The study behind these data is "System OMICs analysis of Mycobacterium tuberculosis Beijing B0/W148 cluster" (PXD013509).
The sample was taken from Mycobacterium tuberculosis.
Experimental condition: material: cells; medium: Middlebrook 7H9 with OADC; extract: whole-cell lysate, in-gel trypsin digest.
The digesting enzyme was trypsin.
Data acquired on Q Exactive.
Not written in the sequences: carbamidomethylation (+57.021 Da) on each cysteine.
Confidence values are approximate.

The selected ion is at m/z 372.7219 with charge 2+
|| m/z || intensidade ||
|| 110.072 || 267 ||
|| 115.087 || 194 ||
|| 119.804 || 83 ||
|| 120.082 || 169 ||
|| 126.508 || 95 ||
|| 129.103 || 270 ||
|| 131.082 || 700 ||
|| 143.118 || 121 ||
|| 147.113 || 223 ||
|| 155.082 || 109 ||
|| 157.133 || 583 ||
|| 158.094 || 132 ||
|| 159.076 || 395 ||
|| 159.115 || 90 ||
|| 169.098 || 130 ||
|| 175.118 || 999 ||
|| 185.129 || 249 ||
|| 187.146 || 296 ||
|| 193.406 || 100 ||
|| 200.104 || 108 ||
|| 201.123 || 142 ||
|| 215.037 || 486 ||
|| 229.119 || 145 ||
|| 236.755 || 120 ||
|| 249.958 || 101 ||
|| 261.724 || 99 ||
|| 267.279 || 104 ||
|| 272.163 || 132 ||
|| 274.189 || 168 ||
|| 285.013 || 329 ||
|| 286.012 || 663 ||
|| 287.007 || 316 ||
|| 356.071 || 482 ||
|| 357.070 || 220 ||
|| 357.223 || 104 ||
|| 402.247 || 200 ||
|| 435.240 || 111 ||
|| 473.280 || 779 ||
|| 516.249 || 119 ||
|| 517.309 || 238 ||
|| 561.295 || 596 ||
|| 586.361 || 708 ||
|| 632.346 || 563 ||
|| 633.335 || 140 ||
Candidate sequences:
  SALAQVR (98%)
Calculated mass: 743.4290 Da
Backbone bonds with an ion: 5 of 6
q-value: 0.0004
Organism: Mycobacterium tuberculosis
Neutral mass: 743.429 Da
Fragment ions: 175.118 [y1] | 274.189 [y2] | 402.247 [y3] | 473.280 [y4] | 586.361 [y5] | 159.076 [b2] | 272.163 [b3] | 158.094 [y1-17] | 131.082 [a2]